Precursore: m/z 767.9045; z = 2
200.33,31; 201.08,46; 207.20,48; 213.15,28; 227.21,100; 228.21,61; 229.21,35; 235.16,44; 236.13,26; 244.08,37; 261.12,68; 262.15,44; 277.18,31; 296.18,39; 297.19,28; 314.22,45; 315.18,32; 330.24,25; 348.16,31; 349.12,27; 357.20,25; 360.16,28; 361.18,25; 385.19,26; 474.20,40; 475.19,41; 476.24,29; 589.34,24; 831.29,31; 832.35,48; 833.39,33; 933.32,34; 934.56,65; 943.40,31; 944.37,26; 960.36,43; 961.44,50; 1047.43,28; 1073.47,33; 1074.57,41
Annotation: 348.16 -> y3 | 330.24 -> b3 | 832.35 -> b7 | 1074.57 -> b9
Best candidate: VDDLFELIEIKSN [65%] / KVSIC[Carbamidomethyl]LNTEDINK selected as M+1 [15%]
The fragments do not clearly separate these candidates.

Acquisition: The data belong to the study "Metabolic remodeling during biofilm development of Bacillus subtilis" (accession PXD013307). The biological material was derived from Bacillus subtilis subsp. subtilis NCIB 3610 = ATCC 6051 = DSM 10. Conditions of this sample: strain: NCIB 3610; material: pellicle biofilm cells; time: 32 h. Proteins were subjected to digestion with trypsin. Which fragmentation method? HCD. Fragments were measured at unit resolution, so match them within 0.5 m/z.